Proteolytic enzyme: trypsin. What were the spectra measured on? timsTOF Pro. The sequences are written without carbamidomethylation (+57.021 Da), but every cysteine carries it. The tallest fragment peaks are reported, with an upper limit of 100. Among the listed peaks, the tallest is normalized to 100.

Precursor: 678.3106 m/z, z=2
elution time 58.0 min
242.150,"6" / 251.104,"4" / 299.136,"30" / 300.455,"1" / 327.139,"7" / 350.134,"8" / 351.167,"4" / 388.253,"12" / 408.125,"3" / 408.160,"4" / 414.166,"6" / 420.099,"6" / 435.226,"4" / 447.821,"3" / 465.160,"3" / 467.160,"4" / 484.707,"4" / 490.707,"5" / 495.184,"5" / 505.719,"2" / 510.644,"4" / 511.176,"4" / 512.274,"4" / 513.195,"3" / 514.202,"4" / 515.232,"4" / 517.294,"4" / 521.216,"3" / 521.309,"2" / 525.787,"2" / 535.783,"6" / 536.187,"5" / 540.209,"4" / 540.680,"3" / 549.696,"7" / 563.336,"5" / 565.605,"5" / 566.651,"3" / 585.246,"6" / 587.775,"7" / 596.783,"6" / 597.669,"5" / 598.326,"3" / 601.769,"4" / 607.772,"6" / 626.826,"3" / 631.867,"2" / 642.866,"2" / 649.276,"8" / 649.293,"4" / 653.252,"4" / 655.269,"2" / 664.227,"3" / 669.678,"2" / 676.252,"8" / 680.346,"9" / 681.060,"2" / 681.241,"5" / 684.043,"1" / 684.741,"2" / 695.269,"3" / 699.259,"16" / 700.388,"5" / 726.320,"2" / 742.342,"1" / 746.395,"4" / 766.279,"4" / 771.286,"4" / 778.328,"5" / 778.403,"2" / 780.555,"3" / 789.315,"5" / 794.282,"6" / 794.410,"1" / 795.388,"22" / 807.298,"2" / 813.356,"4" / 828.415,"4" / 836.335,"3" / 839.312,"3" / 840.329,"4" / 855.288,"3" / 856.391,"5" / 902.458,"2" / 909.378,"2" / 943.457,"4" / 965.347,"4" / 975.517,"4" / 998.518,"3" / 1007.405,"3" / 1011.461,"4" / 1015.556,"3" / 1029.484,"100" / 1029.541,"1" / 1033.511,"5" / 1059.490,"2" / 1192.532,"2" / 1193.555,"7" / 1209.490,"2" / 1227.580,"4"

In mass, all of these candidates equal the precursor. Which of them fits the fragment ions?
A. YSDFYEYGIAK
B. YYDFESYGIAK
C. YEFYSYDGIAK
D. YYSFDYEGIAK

D fits best.

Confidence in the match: 99%
Peak assignments: int GIA at 242.150, a2+ at 299.136, b2+ at 327.139, int SFD at 350.134, y4+ at 388.253, b3+ at 414.166, int DYEG at 465.160, int YSFD at 513.195, y5+ at 517.294, y10-H2O++ at 587.775, y10++ at 596.783, b5+ at 676.252, y6+ at 680.346, y7+ at 795.388, b6+ at 839.312, y9-H2O+ at 1011.461, y9+ at 1029.484, y10+ at 1192.532, b10+ at 1209.490